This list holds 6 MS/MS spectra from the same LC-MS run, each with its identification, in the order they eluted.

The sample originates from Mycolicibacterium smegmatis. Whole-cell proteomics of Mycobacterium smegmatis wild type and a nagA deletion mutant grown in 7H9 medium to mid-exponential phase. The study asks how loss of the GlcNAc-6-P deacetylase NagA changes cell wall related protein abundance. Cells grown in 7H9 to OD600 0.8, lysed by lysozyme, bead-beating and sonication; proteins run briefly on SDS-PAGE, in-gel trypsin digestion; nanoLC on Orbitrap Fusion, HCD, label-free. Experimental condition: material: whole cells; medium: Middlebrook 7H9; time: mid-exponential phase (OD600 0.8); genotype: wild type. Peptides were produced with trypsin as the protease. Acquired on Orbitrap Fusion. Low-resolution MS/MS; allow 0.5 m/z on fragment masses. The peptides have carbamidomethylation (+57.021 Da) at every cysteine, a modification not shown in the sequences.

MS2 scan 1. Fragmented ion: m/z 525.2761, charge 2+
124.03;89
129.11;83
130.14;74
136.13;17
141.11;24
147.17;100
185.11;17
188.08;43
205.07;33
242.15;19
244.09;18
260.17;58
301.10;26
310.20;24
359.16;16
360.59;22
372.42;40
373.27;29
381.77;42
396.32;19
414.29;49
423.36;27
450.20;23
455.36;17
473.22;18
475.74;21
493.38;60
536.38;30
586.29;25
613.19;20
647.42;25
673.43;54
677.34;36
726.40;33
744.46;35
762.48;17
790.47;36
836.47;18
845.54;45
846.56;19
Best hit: GM(+15.99)TAHYLLK
Est. probability: 99%
Theoretical neutral mass: 1048.5376 Da
Bond coverage: 7 of 8
Residues the ladder does not order: G1-M2
What each peak is: 129.11 y1-H2O | 136.13 immonium Y | 147.17 y1 | 205.07 b2 | 242.15 y2-H2O | 260.17 y2 | 359.16 b4-H2O | 373.27 y3 | 423.36 y7(2+) | 536.38 y4 | 673.43 y5 | 677.34 b6 | 744.46 y6 | 790.47 b7 | 845.54 y7 | 846.56 y7+i

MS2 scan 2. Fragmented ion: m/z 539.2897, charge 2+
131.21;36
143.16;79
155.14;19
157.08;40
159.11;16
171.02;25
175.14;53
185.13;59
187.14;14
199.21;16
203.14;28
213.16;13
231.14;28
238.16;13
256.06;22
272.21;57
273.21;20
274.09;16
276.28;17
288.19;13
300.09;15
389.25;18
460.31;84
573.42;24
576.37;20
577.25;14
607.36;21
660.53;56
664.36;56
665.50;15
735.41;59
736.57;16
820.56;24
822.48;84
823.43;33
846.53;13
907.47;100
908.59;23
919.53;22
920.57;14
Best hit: AVSCSIALTR
Est. probability: 99%
Theoretical neutral mass: 1076.5648 Da
Bond coverage: 8 of 9
Organism: Mycolicibacterium smegmatis
Residues the ladder does not order: A1-V2
What each peak is: 143.16 a2 | 157.08 y1-H2O | 171.02 b2 | 175.14 y1 | 276.28 y2 | 389.25 y3 | 460.31 y4 | 573.42 y5 | 660.53 y6 | 820.56 y7 | 907.47 y8 | 908.59 y8+i

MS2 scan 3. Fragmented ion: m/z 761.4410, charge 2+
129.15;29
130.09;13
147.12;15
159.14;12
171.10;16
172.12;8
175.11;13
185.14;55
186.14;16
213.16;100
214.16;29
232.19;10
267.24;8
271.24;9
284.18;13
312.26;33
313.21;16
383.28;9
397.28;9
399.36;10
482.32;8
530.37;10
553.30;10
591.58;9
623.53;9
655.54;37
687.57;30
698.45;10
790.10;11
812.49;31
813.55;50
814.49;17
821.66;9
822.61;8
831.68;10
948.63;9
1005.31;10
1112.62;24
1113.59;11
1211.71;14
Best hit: VIVVGNQPGQAQAIK
Est. probability: 90%
Theoretical neutral mass: 1520.8675 Da
Bond coverage: 5 of 14
Organism: Mycolicibacterium smegmatis
Residues the ladder does not order: V1-I2, V4-Q7, P8-Q10, A11-I14
What each peak is: 129.15 y1-H2O | 147.12 y1 | 185.14 a2 | 213.16 b2 | 284.18 a3 | 312.26 b3 | 383.28 a4 | 530.37 y5 | 655.54 y13(2+) | 698.45 y7-NH3 | 812.49 y8

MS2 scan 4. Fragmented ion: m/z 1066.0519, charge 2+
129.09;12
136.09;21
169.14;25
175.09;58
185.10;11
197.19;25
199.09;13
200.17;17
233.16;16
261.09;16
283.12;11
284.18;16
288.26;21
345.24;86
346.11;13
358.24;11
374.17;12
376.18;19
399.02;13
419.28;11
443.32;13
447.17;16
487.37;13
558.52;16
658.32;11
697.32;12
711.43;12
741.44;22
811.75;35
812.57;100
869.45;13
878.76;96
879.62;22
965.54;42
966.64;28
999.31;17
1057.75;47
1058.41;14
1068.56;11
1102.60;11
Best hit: IFDALNNVESMRPAIDAVR
Est. probability: 90%
Theoretical neutral mass: 2130.0892 Da
Bond coverage: 7 of 18
Residues the ladder does not order: I1-F2, L5-E9, S10-R12, P13-D16, A17-V18
What each peak is: 175.09 y1 | 233.16 a2 | 261.09 b2 | 345.24 y3 | 358.24 b3-H2O | 376.18 b3 | 419.28 a4 | 447.17 b4 | 558.52 y10(2+) | 741.44 y7 | 869.45 b8-H2O | 878.76 y16(2+)

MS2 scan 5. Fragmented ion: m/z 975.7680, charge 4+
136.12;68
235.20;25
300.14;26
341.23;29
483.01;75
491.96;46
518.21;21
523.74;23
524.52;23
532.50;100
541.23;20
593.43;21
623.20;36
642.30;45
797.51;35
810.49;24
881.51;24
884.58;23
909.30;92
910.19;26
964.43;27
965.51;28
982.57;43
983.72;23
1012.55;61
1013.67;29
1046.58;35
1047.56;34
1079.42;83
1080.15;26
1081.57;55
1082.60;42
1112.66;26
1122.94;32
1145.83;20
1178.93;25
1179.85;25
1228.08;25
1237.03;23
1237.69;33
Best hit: RLADADPAATVYLADLSPAGDPHTGTVLVGASPELLVAR
Est. probability: 90%
Theoretical neutral mass: 3899.0429 Da
Bond coverage: 14 of 38
Residues the ladder does not order: R1-A3, D4-D6, P7-A8, L13-D15, P18-D21, P22-V29, G30-A31, P33-R39
What each peak is: 136.12 immonium Y | 341.23 b3 | 491.96 b10(2+) | 541.23 b11(2+) | 623.20 b12(2+) | 642.30 b6 | 797.51 y7 | 810.49 b8 | 881.51 b9 | 884.58 y8 | 909.30 y18(2+) | 964.43 b10-H2O | 965.51 b10-NH3 | 982.57 b10 or b30(3+) | 1012.55 y10 | 1013.67 y10+i | 1079.42 y22(2+) | 1081.57 b11 | 1082.60 b11+i | 1122.94 y23(2+) | 1178.93 y24(2+)

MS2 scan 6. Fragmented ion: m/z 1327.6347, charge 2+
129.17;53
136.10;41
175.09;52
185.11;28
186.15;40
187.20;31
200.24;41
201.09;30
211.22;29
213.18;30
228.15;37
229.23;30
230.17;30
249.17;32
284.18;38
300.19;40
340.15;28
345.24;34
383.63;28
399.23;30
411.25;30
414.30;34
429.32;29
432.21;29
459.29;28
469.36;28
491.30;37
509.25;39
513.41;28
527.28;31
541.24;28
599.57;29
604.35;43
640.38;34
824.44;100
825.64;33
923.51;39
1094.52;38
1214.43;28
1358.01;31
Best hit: LDYTFSTTYPDQEAVVGYLSQTR
Est. probability: 90%
Theoretical neutral mass: 2653.2548 Da
Bond coverage: 6 of 22
Organism: Mycolicibacterium smegmatis
Residues the ladder does not order: L1-F5, S6-V15, G17-Y18, S20-T22
What each peak is: 136.10 immonium Y | 175.09 y1 | 211.22 b2-H2O | 491.30 y4 | 604.35 y5 | 640.38 b5 | 824.44 y7 | 825.64 y7+i | 923.51 y8